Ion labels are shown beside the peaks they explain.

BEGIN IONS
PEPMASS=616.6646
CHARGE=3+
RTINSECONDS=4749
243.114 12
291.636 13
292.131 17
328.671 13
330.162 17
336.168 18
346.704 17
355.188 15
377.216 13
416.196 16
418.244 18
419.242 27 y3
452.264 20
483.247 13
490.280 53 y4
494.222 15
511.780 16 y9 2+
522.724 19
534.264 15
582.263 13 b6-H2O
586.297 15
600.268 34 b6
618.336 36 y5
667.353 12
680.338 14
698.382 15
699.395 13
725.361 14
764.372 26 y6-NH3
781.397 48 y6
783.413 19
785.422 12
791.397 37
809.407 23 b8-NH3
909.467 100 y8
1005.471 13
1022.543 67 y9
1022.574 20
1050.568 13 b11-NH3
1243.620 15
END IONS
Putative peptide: GQTGQQLLLGAYQALMR (confidence 0.90)
Modified residues: none
Elemental formula: C80H134N24O24S
Error: -0.2 ppm
Share of listed intensity explained: 50%
Cleavages seen: 7 of 16
Measured neutral mass: 1846.972 Da
Stretches of unproven order: G1-Q6, G10-A11, L15-R17

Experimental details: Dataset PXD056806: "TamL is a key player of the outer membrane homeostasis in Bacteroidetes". Organism: Flavobacterium johnsoniae. Conditions of this sample: medium: CYE medium. Protease: trypsin. MS used: timsTOF Pro.